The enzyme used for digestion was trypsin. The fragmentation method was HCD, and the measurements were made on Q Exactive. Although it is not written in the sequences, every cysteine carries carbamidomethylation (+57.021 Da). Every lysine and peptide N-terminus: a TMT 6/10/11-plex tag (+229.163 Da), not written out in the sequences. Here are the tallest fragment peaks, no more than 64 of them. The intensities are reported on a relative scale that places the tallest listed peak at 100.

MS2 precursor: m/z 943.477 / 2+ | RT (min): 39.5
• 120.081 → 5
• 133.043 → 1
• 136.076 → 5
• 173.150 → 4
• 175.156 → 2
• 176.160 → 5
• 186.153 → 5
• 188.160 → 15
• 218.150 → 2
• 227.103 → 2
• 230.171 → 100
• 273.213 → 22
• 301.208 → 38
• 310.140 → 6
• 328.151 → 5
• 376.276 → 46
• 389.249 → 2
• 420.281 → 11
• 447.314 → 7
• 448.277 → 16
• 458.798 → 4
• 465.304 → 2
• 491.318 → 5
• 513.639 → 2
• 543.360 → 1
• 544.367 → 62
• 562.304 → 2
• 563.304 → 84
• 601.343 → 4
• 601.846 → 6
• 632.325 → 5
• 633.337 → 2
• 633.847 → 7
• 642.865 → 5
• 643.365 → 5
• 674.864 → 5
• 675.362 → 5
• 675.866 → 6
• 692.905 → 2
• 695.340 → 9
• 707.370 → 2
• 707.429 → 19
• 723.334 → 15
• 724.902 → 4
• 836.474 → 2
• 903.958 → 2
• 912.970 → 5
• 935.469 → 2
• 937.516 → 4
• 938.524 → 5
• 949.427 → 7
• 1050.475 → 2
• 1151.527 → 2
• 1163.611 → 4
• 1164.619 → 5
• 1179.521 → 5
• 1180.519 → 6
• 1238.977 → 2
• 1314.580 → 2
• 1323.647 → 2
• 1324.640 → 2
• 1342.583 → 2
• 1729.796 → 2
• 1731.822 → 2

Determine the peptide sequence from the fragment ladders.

For precursor m/z 943.477 and charge 2+: neutral mass 1884.939 Da.

The y ladder begins at 19.018 (water plus a proton) and is read from the C-terminus:
y1 376.276: +357.258 = K(+229.16)
y2 447.314: +71.038 = A
y3 544.367: +97.053 = P
y4 707.429: +163.062 = Y
y5 836.474: +129.045 = E
y6 937.516: +101.042 = T
y8 1163.611: +226.095 = a gap consistent with E + P
y9 1323.647: +160.036 = C(+57.02)
Step from the final y ion to the whole peptide (MH+): 562.30 = a gap consistent with F + W, after taking off the terminal +229.16

The b series goes from the N-terminus, and its starting value is a proton (1.007):
b1 301.208: +300.201 = A with the terminal +229.16
b2 448.277: +147.069 = F
b3 563.304: +115.027 = D
b4 723.334: +160.030 = C(+57.02)
b6 949.427: +226.093 = a gap consistent with E + P
b7 1050.475: +101.048 = T
b8 1179.521: +129.046 = E
b9 1342.583: +163.062 = Y
Interval from the last b ion to the full peptide (MH+ less H2O): 525.35 = an unresolved gap

Reading, N- to C-terminus: AFDC[gap 226.093]TEYPAK (unresolved stretches are given as masses).

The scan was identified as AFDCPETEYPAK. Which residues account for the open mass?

226.093 = PE (calculated 226.095)
Its calculated mass is 1884.933 Da, and the precursor gives 1884.939.

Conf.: confident, 99%
Ion assignments: [(120.081, "imm(F)"), (133.043, "imm(C(cam))"), (136.076, "imm(Y)"), (227.103, "int. PE"), (230.171, "tag ion"), (273.213, "a(1)"), (301.208, "b(1)"), (310.140, "int. PET-H2O"), (328.151, "int. PET"), (376.276, "y(1)"), (420.281, "a(2)"), (447.314, "y(2)"), (448.277, "b(2)"), (544.367, "y(3)"), (563.304, "b(3)"), (695.340, "a(4)"), (707.429, "y(4)"), (723.334, "b(4)"), (836.474, "y(5)"), (937.516, "y(6)"), (938.524, "y(6) 13C"), (949.427, "b(6)"), (1050.475, "b(7)"), (1151.527, "a(8)"), (1163.611, "y(8)"), (1164.619, "y(8) 13C"), (1179.521, "b(8)"), (1180.519, "b(8) 13C"), (1323.647, "y(9)"), (1324.640, "y(9) 13C"), (1342.583, "b(9)")]